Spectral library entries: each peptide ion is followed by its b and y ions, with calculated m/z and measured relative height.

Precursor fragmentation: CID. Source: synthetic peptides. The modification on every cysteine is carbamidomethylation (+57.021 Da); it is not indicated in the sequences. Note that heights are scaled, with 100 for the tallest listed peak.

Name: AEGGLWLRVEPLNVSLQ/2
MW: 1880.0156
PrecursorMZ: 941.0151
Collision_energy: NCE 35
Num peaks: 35
315.130 1 b4
347.193 5 y3
428.214 1 b5
442.243 1 b8(2+)
446.261 3 y4
556.298 1 b10(2+)
560.304 3 y5
614.293 3 b6
634.372 1 y11(2+)
661.367 1 b12(2+)
673.388 1 y6
718.388 9 b13(2+)
727.377 5 b7
727.412 5 y12(2+)
767.922 41 b14(2+)
770.441 69 y7
811.438 28 b15(2+)
840.975 6 y15(2+)
867.981 60 b16(2+)
883.478 11 b8
899.483 13 y8
905.497 4 y16(2+)
982.547 19 b9
998.552 4 y9
1111.589 100 b10
1154.653 10 y10
1208.642 2 b11
1267.737 7 y11
1321.726 13 b12
1435.769 13 b13
1453.816 5 y12
1534.838 36 b14
1621.870 7 b15
1623.922 1 y14
1734.954 3 b16

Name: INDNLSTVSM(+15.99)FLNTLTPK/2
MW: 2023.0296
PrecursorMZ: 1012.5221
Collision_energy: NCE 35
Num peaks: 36
343.161 3 b3
345.213 17 y3
457.204 7 b4
458.297 2 y4
540.792 1 y9(2+)
559.345 7 y5
570.288 7 b5
584.308 1 y10(2+)
657.320 3 b6
673.388 18 y6
684.366 1 y12(2+)
727.882 2 y13(2+)
758.368 2 b7
784.424 2 y14(2+)
786.472 11 y7
841.445 4 y15(2+)
857.436 11 b8
933.540 17 y8
944.468 4 b9
955.980 6 y17(2+)
1080.576 10 y9
1091.504 1 b10
1167.608 100 y10
1238.572 4 b11
1266.676 21 y11
1351.656 6 b12
1367.724 23 y12
1454.756 39 y13
1465.699 6 b13
1566.747 3 b14
1567.840 7 y14
1679.831 13 b15
1681.883 1 y15
1780.879 23 b16
1796.910 1 y16
1877.931 1 b17

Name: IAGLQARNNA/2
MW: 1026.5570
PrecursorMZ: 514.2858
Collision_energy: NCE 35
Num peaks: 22
185.128 18 b2
204.098 2 y2
242.150 26 b3
273.143 1 y5(2+)
318.141 4 y3
337.172 5 y6(2+)
355.234 21 b4
393.714 2 y7(2+)
422.225 19 y8(2+)
457.744 23 y9(2+)
469.762 71 b9(2+)
474.242 29 y4
483.293 35 b5
545.279 66 y5
554.330 9 b6
673.338 100 y6
710.431 14 b7
786.422 7 y7
824.474 8 b8
843.443 77 y8
914.480 11 y9
938.517 1 b9

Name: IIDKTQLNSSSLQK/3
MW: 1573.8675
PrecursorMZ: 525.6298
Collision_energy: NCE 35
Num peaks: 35
194.631 1 y3(2+)
227.175 9 b2
275.171 1 y2
281.663 1 y5(2+)
286.176 1 b5(2+)
325.179 1 y6(2+)
342.202 1 b3
350.205 1 b6(2+)
382.201 1 y7(2+)
388.255 1 y3
406.747 2 b7(2+)
438.743 1 y8(2+)
463.769 2 b8(2+)
470.297 1 b4
475.287 1 y4
502.772 1 y9(2+)
507.285 2 b9(2+)
553.296 1 y10(2+)
562.320 3 y5
571.345 1 b5
594.317 1 b11(2+)
617.344 2 y11(2+)
649.352 6 y6
674.857 100 y12(2+)
699.404 2 b6
714.888 1 b13(2+)
731.399 16 y13(2+)
763.394 4 y7
812.488 1 b7
876.479 1 y8
926.531 1 b8
1004.537 1 y9
1013.563 1 b9
1100.595 1 b10
1105.585 1 y10

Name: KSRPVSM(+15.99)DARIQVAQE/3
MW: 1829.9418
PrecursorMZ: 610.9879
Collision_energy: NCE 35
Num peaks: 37
216.134 1 b2
235.148 1 b4(2+)
276.119 6 y2
328.198 1 b6(2+)
347.156 3 y3
372.235 1 b3
422.238 1 y7(2+)
446.225 2 y4
457.756 1 y8(2+)
459.229 4 b8(2+)
469.288 1 b4
494.748 2 b9(2+)
568.357 1 b5
572.798 3 b10(2+)
574.283 2 y5
588.788 4 y10(2+)
629.340 3 b11(2+)
632.304 1 y11(2+)
655.389 1 b6
687.367 1 y6
693.370 11 b12(2+)
730.364 2 y13(2+)
742.904 53 b13(2+)
778.422 100 b14(2+)
802.424 3 b7
808.415 1 y14(2+)
842.452 88 b15(2+)
843.468 25 y7
851.931 14 y15(2+)
914.505 2 y8
917.451 3 b8
988.488 1 b9
1029.532 1 y9
1144.589 1 b10
1176.568 1 y10
1257.673 1 b11
1263.600 1 y11

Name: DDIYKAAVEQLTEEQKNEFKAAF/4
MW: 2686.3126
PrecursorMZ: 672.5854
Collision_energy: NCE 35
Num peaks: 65
231.061 5 b2
237.123 1 y2
292.166 2 y5(2+)
308.160 1 y3
318.155 1 b5(2+)
344.145 9 b3
353.674 1 b6(2+)
361.526 1 y9(3+)
389.193 1 b7(2+)
404.540 1 y10(3+)
413.708 2 y7(2+)
436.255 4 y4
438.727 3 b8(2+)
447.554 1 y11(3+)
477.756 5 y8(2+)
481.237 4 y12(3+)
503.248 8 b9(2+)
507.209 6 b4
541.785 7 y9(2+)
561.618 6 y14(3+)
567.277 23 b10(2+)
583.324 24 y5
604.632 8 y15(3+)
606.306 21 y10(2+)
623.819 35 b11(2+)
635.304 14 b5
637.655 7 y16(3+)
659.325 16 b17(3+)
661.334 2 y17(3+)
674.343 1 b12(2+)
702.339 9 b18(3+)
706.341 3 b6
721.352 98 y12(2+)
727.711 9 y19(3+)
738.864 4 b13(2+)
777.378 18 b7
777.894 53 y13(2+)
782.065 55 y20(3+)
803.386 3 b14(2+)
817.739 3 b21(3+)
826.409 8 y7
841.923 100 y14(2+)
858.102 4 y22(3+)
867.415 6 b15(2+)
876.446 22 b8
906.444 14 y15(2+)
931.463 6 b16(2+)
954.504 1 y8
955.978 2 y16(2+)
988.484 7 b17(2+)
991.497 1 y17(2+)
1005.489 9 b9
1027.016 1 y18(2+)
1053.005 4 b18(2+)
1082.563 1 y9
1133.547 10 b10
1172.595 1 y20(2+)
1190.587 1 b20(2+)
1211.605 1 y10
1246.631 1 b11
1261.624 1 b22(2+)
1286.650 1 y22(2+)
1347.679 1 b12
1476.722 1 b13
1605.764 1 b14